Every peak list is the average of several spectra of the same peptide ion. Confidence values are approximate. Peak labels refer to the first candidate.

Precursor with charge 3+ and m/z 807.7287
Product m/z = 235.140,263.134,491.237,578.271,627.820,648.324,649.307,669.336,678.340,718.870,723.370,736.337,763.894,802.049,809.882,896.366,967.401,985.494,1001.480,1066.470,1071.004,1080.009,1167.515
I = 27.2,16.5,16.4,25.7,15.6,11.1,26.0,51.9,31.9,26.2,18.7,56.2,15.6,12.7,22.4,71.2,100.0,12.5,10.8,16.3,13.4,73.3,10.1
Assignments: {"y4": 491.237, "y5 +S": 578.271, "y6 +A": 649.307, "y7 +S": 736.337, "y8 +C(+57.02)": 896.366, "y9 +A": 967.401, "y10 +V": 1066.470, "y11 +T": 1167.515, "y21++": 1080.009, "b2 +YV": 263.134, "b6": 648.324, "b9 +VHT": 985.494, "b12++ +PTA": 627.820, "b13++ +T": 678.340, "y21-H2O++": 1071.004, "b13-H2O++": 669.336, "b14-H2O++": 718.870, "a2": 235.140, "p-NH3+++": 802.049}
Proposed sequence: YVSAQVVHTPTATVAC(+57.02)SASSQEK
Conf.: 99%
Modified residues: carbamidomethylation on C16
Calculated monoisotopic mass: 2420.1642 Da
Share of listed intensity explained: 90%
Bond coverage: 11 of 22
Order not shown by the fragments: Y1-V2, S3-V6, V7-T9, P10-A12, S20-K23

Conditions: Organism of origin: Zea mays. MS/MS fragmentation: CID.